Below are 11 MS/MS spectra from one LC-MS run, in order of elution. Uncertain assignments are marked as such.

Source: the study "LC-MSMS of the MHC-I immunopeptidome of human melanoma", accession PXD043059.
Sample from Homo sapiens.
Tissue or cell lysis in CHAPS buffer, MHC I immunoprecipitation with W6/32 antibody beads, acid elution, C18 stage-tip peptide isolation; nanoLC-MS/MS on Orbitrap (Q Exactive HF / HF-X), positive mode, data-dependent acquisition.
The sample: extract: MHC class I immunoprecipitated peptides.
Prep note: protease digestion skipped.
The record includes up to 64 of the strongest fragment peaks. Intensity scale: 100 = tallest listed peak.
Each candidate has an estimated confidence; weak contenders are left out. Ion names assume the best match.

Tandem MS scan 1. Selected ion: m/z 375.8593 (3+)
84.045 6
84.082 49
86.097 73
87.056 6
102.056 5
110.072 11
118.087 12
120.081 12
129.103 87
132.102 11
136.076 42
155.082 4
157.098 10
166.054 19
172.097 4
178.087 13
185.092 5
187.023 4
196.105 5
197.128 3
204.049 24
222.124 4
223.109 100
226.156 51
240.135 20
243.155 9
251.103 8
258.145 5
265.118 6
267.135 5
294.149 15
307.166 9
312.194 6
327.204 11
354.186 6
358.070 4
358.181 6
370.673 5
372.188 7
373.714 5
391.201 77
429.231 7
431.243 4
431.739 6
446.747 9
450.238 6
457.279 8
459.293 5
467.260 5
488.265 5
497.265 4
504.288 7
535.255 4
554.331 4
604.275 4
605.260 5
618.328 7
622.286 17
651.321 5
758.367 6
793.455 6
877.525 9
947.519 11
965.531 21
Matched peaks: 166.054 = y1 +M(ox) | 294.149 = y2 +K | 391.201 = y3 +P | 196.105 = y3 2+ | 504.288 = y4 +L | 618.328 = y5 +N | 373.714 = y6 2+ +K | 251.103 = b2 +SY | 622.286 = b5 +EKN | 327.204 = y3-CH4SO | 554.331 = y5-CH4SO | 429.231 = y7-H2O 2+ | 604.275 = b5-H2O | 605.260 = b5-NH3 | 223.109 = a2 | 226.156 = internal-PK | 240.135 = internal-EK-H2O | 258.145 = internal-EK | 372.188 = internal-EKN | 535.255 = internal-YEKN | 84.045 = immonium E-H2O | 84.082 = immonium K-NH3 | 86.097 = immonium L/I | 87.056 = immonium N | 102.056 = immonium E | 136.076 = immonium Y
Leading candidate: SYEKNLPKM(ox)
Match probability: 99%
Mods: oxidation on M9 | Chemical formula: C49H80N12O16S | Theoretical neutral mass: 1124.5536 Da | Precursor error: +2.2 ppm | From protein: Arf-GAP with coiled-coil, ANK repeat and PH domain-containing protein 2 (ACAP2, Q15057) | Species: Homo sapiens | Order not fixed by the main ion series: S1-Y2

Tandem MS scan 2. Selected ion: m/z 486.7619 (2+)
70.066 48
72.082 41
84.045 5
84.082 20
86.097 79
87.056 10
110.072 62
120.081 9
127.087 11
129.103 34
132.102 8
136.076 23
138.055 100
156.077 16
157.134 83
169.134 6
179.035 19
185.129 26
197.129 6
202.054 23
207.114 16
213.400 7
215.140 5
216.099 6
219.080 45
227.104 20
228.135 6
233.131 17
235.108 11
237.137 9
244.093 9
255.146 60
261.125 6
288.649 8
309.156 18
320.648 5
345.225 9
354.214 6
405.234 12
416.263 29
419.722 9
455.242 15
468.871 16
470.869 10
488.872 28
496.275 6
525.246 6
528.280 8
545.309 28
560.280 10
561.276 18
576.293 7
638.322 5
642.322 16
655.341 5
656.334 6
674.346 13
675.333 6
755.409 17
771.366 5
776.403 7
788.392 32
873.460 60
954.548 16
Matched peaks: 132.102 = y1 +L | 345.225 = y3 +GR | 416.263 = y4 +A | 545.309 = y5 +E | 674.346 = y6 +E | 788.392 = y7 +N | 185.129 = b2 +AL | 528.280 = y5-NH3 | 656.334 = y6-H2O | 771.366 = y7-NH3 | 157.134 = a2 | 84.045 = immonium E-H2O | 86.097 = immonium L/I | 87.056 = immonium N
Leading candidate: ALNEEAGRL
Match probability: 99%
Mods: none | Chemical formula: C40H69N13O15 | Theoretical neutral mass: 971.5036 Da | Precursor error: +5.8 ppm | From protein: Ubiquitin-conjugating enzyme E2 S (UBE2S, Q16763) | Species: Homo sapiens | Order not fixed by the main ion series: A1-L2, G7-R8

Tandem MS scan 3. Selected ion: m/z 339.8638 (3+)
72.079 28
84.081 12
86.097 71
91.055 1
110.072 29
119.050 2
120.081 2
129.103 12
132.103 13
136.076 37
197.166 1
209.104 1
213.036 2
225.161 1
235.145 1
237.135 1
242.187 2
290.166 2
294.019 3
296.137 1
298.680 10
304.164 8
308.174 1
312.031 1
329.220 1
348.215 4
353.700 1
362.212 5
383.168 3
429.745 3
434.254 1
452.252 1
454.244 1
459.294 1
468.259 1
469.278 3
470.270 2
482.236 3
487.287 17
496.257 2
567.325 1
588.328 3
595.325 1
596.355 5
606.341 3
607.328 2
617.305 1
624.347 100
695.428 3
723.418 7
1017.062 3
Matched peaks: 132.103 = y1 +L | 242.187 = b2 +KL | 329.220 = b3 +S | 487.287 = b5 +SA | 624.347 = b6 +H | 723.418 = b7 +V | 362.212 = b7 2+ | 225.161 = b2-NH3 | 469.278 = b5-H2O | 235.145 = b5-H2O 2+ | 606.341 = b6-H2O | 607.328 = b6-NH3 | 304.164 = b6-NH3 2+ | 353.700 = b7-NH3 2+ | 459.294 = a5 | 596.355 = a6 | 695.428 = a7 | 209.104 = internal-AH | 237.135 = internal-HV | 296.137 = internal-SAH | 308.174 = internal-AHV | 383.168 = internal-SSAH | 72.079 = immonium V | 84.081 = immonium K-NH3 | 86.097 = immonium L/I | 110.072 = immonium H | 136.076 = immonium Y
Leading candidate: KLSSAHVYL
Match probability: 99%
Mods: none | Chemical formula: C47H76N12O13 | Theoretical neutral mass: 1016.5655 Da | Precursor error: +4.0 ppm | From protein: Coiled-coil domain-containing protein 25 (CCDC25, Q86WR0) | Species: Homo sapiens | Order not fixed by the main ion series: K1-L2, S4-A5

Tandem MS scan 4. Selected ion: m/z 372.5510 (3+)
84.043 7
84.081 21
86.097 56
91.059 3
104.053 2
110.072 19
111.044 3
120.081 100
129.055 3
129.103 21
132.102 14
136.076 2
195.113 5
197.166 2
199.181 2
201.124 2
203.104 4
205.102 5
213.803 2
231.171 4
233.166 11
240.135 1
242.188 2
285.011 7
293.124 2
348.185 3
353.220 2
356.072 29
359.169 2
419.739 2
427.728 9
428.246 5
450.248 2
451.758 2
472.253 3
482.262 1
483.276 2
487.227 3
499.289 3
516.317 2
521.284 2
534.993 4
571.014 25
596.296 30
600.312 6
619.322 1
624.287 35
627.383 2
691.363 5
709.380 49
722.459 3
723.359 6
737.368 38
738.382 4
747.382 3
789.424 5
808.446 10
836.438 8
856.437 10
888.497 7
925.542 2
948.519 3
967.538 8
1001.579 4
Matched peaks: 132.102 = y1 +L | 242.188 = b2 +KL | 499.289 = b4 +QE | 627.383 = b5 +K | 428.246 = b7 2+ +LD | 856.437 = y7-H2O | 353.220 = b3-NH3 | 482.262 = b4-NH3 | 722.459 = b6-H2O | 419.739 = b7-NH3 2+ | 84.043 = immonium E-H2O | 84.081 = immonium K-NH3 | 86.097 = immonium L/I
Leading candidate: KLQEKLDEL
Match probability: 99%
Mods: none | Chemical formula: C49H86N12O17 | Theoretical neutral mass: 1114.6234 Da | Precursor error: +7.0 ppm | From protein: Peroxynitrite isomerase THAP4 (THAP4, Q8WY91) | Species: Homo sapiens | Order not fixed by the main ion series: K1-L2, Q3-E4, L6-D7

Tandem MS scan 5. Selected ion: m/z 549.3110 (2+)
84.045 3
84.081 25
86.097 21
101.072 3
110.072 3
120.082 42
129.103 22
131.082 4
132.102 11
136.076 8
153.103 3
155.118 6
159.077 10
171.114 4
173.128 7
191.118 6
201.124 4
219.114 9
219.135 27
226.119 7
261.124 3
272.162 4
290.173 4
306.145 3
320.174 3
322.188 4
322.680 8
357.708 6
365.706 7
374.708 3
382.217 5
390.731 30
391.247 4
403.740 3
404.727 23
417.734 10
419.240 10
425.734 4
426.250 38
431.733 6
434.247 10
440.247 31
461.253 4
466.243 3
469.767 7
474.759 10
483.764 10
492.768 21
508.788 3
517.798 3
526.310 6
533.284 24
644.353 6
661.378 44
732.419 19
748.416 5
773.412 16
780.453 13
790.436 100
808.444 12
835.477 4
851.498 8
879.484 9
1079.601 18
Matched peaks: 132.102 = y1 +L | 219.135 = y2 +S | 290.173 = y3 +A | 320.174 = b2 +RY | 419.240 = b3 +V | 533.284 = b4 +N | 661.378 = b5 +K | 808.444 = b6 +F | 404.727 = b6 2+ | 879.484 = b7 +A | 440.247 = b7 2+ | 483.764 = b8 2+ +S | 201.124 = y2-H2O | 272.162 = y3-H2O | 644.353 = b5-NH3 | 322.188 = b5-H2O 2+ | 322.680 = b5-NH3 2+ | 790.436 = b6-H2O | 431.733 = b7-NH3 2+ | 474.759 = b8-H2O 2+ | 391.247 = a3 | 780.453 = a6 | 131.082 = internal-AS-CO | 159.077 = internal-AS | 191.118 = internal-FA-CO | 219.114 = internal-FA | 306.145 = internal-FAS | 461.253 = internal-NKFA | 84.081 = immonium K-NH3 | 86.097 = immonium L/I | 120.082 = immonium F | 136.076 = immonium Y
Leading candidate: RYVNKFASL
Match probability: 99%
Mods: none | Chemical formula: C51H80N14O13 | Theoretical neutral mass: 1096.6029 Da | Precursor error: +4.1 ppm | From protein: Solute carrier family 12 member 6 (SLC12A6, Q9UHW9) | Species: Homo sapiens | Order not fixed by the main ion series: R1-Y2

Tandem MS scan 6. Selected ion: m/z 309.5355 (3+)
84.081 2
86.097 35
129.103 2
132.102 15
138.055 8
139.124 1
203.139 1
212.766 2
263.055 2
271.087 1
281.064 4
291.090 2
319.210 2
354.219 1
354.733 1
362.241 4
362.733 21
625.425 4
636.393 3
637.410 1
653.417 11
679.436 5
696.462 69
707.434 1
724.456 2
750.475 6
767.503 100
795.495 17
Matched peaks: 132.102 = y1 +L | 203.139 = y2 +A | 653.417 = b6 | 724.456 = b7 +A | 362.733 = b7 2+ | 795.495 = b8 +A | 636.393 = b6-NH3 | 707.434 = b7-NH3 | 354.219 = b7-NH3 2+ | 625.425 = a6 | 696.462 = a7 | 767.503 = a8 | 86.097 = immonium L/I
Leading candidate: RLRLGGAAL
Match probability: 45%
Alternatives: LRQVRAAL (confidence 30%); RRAVAVAAL (confidence 15%)

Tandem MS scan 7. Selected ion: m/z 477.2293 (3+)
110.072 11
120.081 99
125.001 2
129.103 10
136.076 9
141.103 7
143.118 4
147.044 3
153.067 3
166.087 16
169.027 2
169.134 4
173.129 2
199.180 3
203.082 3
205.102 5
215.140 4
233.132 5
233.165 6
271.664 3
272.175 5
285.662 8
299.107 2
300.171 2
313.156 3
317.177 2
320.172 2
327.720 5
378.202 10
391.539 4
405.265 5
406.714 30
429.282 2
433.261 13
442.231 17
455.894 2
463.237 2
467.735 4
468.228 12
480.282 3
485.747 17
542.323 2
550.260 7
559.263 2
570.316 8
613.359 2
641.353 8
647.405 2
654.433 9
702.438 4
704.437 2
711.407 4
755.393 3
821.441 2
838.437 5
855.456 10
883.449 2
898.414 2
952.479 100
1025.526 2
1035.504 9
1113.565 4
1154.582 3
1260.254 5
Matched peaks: 166.087 = y1 +F | 313.156 = y2 +F | 320.172 = b2 +RY | 433.261 = b3 +L | 570.316 = b4 +H | 285.662 = b4 2+ | 641.353 = b5 +A | 755.393 = b6 +N | 378.202 = b6 2+ | 406.714 = b7 2+ +G | 883.449 = b8 +A | 442.231 = b8 2+ | 485.747 = b9 2+ +S | 559.263 = b10 2+ +M(ox) | 952.479 = b9-H2O | 550.260 = b10-H2O 2+ | 405.265 = a3 | 542.323 = a4 | 613.359 = a5 | 855.456 = a8 | 455.894 = precursor-CH4SO 3+ | 110.072 = immonium H | 120.081 = immonium F | 136.076 = immonium Y
Leading candidate: RYLHANGASM(ox)FF
Match probability: 99%
Mods: oxidation on M10 | Chemical formula: C65H92N18O17S | Theoretical neutral mass: 1428.6609 Da | Precursor error: +3.6 ppm | From protein: Cytochrome b (MT-CYB, P00156) | Species: Homo sapiens | Order not fixed by the main ion series: R1-Y2

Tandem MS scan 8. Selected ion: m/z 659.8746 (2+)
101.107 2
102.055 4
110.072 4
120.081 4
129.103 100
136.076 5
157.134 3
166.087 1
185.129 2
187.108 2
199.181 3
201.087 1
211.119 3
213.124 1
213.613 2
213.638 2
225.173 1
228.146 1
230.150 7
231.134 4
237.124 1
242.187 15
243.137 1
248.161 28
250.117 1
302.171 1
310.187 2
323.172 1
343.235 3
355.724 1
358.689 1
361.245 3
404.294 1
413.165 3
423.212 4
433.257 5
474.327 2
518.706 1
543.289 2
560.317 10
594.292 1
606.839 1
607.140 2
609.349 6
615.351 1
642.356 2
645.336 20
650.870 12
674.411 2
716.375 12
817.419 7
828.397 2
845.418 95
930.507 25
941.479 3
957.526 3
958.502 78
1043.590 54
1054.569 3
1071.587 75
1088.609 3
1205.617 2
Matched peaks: 248.161 = y2 +KT | 361.245 = y3 +I | 474.327 = y4 +I | 674.411 = y6 +AE | 433.257 = b3 +RLY | 645.336 = b5 +PD | 323.172 = b5 2+ | 716.375 = b6 +A | 358.689 = b6 2+ | 845.418 = b7 +E | 423.212 = b7 2+ | 958.502 = b8 +I | 1071.587 = b9 +I | 102.055 = y1-H2O | 230.150 = y2-H2O | 231.134 = y2-NH3 | 343.235 = y3-H2O | 828.397 = b7-NH3 | 941.479 = b8-NH3 | 1054.569 = b9-NH3 | 817.419 = a7 | 930.507 = a8 | 1043.590 = a9 | 650.870 = precursor-H2O 2+ | 201.087 = internal-AE | 242.187 = internal-IK | 243.137 = internal-EI | 413.165 = internal-PDAE | 101.107 = immonium K | 136.076 = immonium Y
Leading candidate: RLYPDAEIIKT
Match probability: 99%
Mods: none | Chemical formula: C60H99N15O18 | Theoretical neutral mass: 1317.7293 Da | Precursor error: +4.1 ppm | From protein: Histone-lysine N-methyltransferase NSD3 (NSD3, Q9BZ95) | Species: Homo sapiens | Order not fixed by the main ion series: R1-Y3, P4-D5, K10-T11

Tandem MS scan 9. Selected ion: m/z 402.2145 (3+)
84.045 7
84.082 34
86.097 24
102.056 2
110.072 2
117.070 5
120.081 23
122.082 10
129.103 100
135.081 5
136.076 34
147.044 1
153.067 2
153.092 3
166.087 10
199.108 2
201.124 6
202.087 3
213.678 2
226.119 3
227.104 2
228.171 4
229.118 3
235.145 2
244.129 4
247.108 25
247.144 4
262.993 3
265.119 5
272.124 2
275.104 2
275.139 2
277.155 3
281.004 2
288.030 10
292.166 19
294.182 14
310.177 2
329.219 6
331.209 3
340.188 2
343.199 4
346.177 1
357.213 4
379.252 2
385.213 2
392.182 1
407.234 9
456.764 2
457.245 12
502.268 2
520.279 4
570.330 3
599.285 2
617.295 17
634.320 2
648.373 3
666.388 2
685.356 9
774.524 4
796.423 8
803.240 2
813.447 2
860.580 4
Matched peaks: 685.356 = y5 | 457.245 = y7 2+ +LD | 292.166 = b2 +KY | 520.279 = b4 +LD | 310.177 = b5 2+ +V | 392.182 = y6-NH3 2+ | 275.139 = b2-NH3 | 502.268 = b4-H2O | 343.199 = internal-DVK | 84.045 = immonium E-H2O | 84.082 = immonium K-NH3 | 86.097 = immonium L/I | 102.056 = immonium E | 120.081 = immonium F | 136.076 = immonium Y
Leading candidate: KYLDVKFEY
Match probability: 90%
Mods: none | Chemical formula: C59H85N11O16 | Theoretical neutral mass: 1203.6176 Da | Precursor error: +3.4 ppm | From protein: PRKCA-binding protein (PICK1, Q9NRD5) | Species: Homo sapiens | Order not fixed by the main ion series: K1-Y2, L3-D4, K6-Y9

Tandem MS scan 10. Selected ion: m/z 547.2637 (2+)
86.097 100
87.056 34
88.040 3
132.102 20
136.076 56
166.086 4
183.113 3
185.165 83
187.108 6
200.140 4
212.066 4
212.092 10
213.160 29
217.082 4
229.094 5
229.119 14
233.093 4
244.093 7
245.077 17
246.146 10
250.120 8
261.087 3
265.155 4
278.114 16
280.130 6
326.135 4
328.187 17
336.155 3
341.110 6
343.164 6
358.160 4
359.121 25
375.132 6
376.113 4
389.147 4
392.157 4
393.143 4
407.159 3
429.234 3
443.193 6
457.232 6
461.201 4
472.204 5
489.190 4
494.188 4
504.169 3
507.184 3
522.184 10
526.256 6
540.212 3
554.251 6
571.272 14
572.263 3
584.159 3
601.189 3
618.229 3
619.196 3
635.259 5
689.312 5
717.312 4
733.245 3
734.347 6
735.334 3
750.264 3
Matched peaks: 132.102 = y1 +L | 246.146 = y2 +N | 213.160 = b2 +VL | 328.187 = b3 +D | 457.232 = b4 +E | 571.272 = b5 +N | 734.347 = b6 +Y | 229.119 = y2-NH3 | 343.164 = y3-NH3 | 554.251 = b5-NH3 | 717.312 = b6-NH3 | 185.165 = a2 | 429.234 = a4 | 217.082 = internal-DE-CO | 229.094 = internal-NN | 244.093 = internal-EN | 245.077 = internal-DE | 250.120 = internal-NY-CO | 278.114 = internal-NY | 341.110 = internal-DEN-H2O | 358.160 = internal-LDE | 359.121 = internal-DEN | 389.147 = internal-ENY-H2O | 392.157 = internal-NYN | 407.159 = internal-ENY | 472.204 = internal-LDEN | 522.184 = internal-DENY | 86.097 = immonium L/I | 87.056 = immonium N | 88.040 = immonium D | 136.076 = immonium Y
Leading candidate: VLDENYNNL
Match probability: 99%
Mods: none | Chemical formula: C47H72N12O18 | Theoretical neutral mass: 1092.5088 Da | Precursor error: +3.7 ppm | From protein: Carboxypeptidase N catalytic chain (CPN1, P15169) | Species: Homo sapiens | Order not fixed by the main ion series: V1-L2

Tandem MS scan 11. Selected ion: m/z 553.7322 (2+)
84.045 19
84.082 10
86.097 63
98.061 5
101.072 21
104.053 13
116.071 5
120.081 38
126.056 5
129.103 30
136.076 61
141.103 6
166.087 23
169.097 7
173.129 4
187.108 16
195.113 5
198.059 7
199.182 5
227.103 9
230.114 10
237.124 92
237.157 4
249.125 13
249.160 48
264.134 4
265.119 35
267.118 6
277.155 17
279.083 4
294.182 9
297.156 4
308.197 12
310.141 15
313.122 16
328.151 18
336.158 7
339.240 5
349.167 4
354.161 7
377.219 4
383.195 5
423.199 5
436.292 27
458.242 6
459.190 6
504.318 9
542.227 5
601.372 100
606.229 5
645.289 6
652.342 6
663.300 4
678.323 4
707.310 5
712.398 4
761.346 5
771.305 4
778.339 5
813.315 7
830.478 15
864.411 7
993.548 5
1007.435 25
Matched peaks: 166.087 = y1 +F | 313.122 = y2 +M(ox) | 771.305 = y6 | 265.119 = b2 +TY | 336.158 = b3 +A | 663.300 = b6 +PET | 249.125 = y2-CH4SO | 707.310 = y6-CH4SO | 645.289 = b6-H2O | 237.124 = a2 | 310.141 = internal-PET-H2O | 328.151 = internal-PET | 459.190 = internal-PETM | 606.229 = internal-PETMM(ox) | 84.045 = immonium E-H2O | 104.053 = immonium M | 120.081 = immonium F | 136.076 = immonium Y
Leading candidate: TYAPETMM(ox)F
Match probability: 98%
Mods: oxidation on M8 | Chemical formula: C49H71N9O16S2 | Theoretical neutral mass: 1105.4460 Da | Precursor error: +3.5 ppm | From protein: cGMP-inhibited 3',5'-cyclic phosphodiesterase 3A (PDE3A, Q14432) | Species: Homo sapiens | Order not fixed by the main ion series: T1-Y2, P4-T6